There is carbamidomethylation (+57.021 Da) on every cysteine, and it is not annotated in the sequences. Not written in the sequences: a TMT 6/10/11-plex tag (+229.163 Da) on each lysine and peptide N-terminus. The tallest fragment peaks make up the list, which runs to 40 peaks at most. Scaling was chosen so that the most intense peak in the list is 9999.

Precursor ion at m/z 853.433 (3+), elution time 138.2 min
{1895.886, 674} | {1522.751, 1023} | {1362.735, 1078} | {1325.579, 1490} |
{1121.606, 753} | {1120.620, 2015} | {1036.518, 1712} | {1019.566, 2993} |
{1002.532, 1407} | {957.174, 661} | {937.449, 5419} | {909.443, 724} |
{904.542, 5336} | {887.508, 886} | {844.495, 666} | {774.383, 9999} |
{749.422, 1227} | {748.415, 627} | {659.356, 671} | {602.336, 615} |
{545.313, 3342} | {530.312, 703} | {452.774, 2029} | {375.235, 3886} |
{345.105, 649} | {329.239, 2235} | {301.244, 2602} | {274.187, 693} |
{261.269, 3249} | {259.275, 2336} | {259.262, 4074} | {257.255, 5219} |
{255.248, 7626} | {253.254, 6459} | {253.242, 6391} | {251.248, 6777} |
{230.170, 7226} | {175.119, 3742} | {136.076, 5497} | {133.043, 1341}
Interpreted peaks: y1 +R at 175.119, y2 +V at 274.187, y3 +T at 375.235, y6 +GKD at 904.542, y6(2+) at 452.774, y7 +N(deam) at 1019.566, y8 +T at 1120.620, y10 +EI at 1362.735, b1 +V at 329.239, b3 +TD at 545.313, b4 +G at 602.336, b5 +G at 659.356, b6 +D at 774.383, b7 +Y at 937.449, b8 +V at 1036.518, b10 +CE at 1325.579, y6-NH3 at 887.508, a1 at 301.244, DGGD internal at 345.105, N(deam)GK internal at 530.312, Imm-C(cam) at 133.043, Imm-Y at 136.076, whole tag at 230.170
ID: VTDGGDYVCEITN(deam)GKDTVR - 0.99
Modified residues: deamidation on N13
Matched intensity: 57%
Neutral mass: 2557.277 Da
Order not fixed by the main ion series: T2-D3, G14-D16

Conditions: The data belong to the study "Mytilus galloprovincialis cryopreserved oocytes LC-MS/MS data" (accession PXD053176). Species sampled: Mytilus galloprovincialis. Experimental condition: material: oocytes; multiplexed conditions: seawater control, DMSO 1.5 M, ethylene glycol 1.5 M, each cryoprotectant with flash freezing or monitored slow freezing; fraction: 2. Cleavage enzyme: trypsin. Mass spectrometer: LTQ Orbitrap Elite.